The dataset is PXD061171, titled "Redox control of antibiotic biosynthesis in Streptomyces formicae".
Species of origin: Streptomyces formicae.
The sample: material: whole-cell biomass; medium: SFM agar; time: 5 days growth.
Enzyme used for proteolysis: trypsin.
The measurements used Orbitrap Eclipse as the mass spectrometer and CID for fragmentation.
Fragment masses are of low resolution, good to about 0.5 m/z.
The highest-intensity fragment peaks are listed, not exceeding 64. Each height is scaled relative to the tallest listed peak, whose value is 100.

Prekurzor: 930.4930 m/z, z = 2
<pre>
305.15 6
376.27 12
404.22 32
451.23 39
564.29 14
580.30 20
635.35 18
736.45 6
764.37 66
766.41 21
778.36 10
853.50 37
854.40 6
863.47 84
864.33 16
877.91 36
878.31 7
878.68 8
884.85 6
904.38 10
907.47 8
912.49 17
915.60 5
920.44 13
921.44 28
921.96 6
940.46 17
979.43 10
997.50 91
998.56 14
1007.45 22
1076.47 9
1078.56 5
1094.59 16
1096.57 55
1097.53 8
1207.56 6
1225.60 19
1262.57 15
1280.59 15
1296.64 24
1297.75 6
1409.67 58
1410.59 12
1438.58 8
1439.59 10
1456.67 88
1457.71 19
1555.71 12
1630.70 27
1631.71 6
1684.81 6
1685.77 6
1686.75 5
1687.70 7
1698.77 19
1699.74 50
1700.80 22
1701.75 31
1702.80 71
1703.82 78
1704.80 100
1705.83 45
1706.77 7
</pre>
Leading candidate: [+304.2071]-VC[+57.0215]AEVGSSWEK[+304.2071]
Confidence in the match: confident
Alternative assignments: none in contention
Calculated monoisotopic mass: 1858.9744 Da; Mass error: -1.6 ppm; Share of listed intensity explained: 60%; Bonds covered: 10 of 10; Stretches of unproven order: none
Explained peaks:
<pre>
305.15 6 <?>
376.27 12 <a1>
404.22 32 <b1>
451.23 39 <y1>
564.29 14 <b2>
580.30 20 <y2>
635.35 18 <b3>
736.45 6 <a4>
764.37 66 <b4>
766.41 21 <y3>
778.36 10 <?>
853.50 37 <y4>
854.40 6 <y4 iso1>
863.47 84 <b5>
864.33 16 <b5 iso1>
877.91 36 <?>
878.31 7 <?>
878.68 8 <?>
884.85 6 <?>
904.38 10 <?>
907.47 8 <?>
912.49 17 <?>
915.60 5 <?>
920.44 13 <b6>
921.44 28 <parent-18(2+)>
921.96 6 <?>
940.46 17 <y5>
979.43 10 <y6-18 or a7>
997.50 91 <y6>
998.56 14 <y6 iso1>
1007.45 22 <b7>
1076.47 9 <b8-18>
1078.56 5 <y7-18>
1094.59 16 <b8>
1096.57 55 <y7>
1097.53 8 <y7 iso1>
1207.56 6 <y8-18>
1225.60 19 <y8>
1262.57 15 <b9-18>
1280.59 15 <b9>
1296.64 24 <y9>
1297.75 6 <y9 iso1>
1409.67 58 <b10>
1410.59 12 <b10 iso1>
1438.58 8 <y10-18>
1439.59 10 <y10-17>
1456.67 88 <y10>
1457.71 19 <y10 iso1>
1555.71 12 <?>
1630.70 27 <?>
1631.71 6 <?>
1684.81 6 <?>
1685.77 6 <?>
1686.75 5 <?>
1687.70 7 <?>
1698.77 19 <?>
1699.74 50 <?>
1700.80 22 <?>
1701.75 31 <?>
1702.80 71 <?>
1703.82 78 <?>
1704.80 100 <?>
1705.83 45 <?>
1706.77 7 <?>
</pre>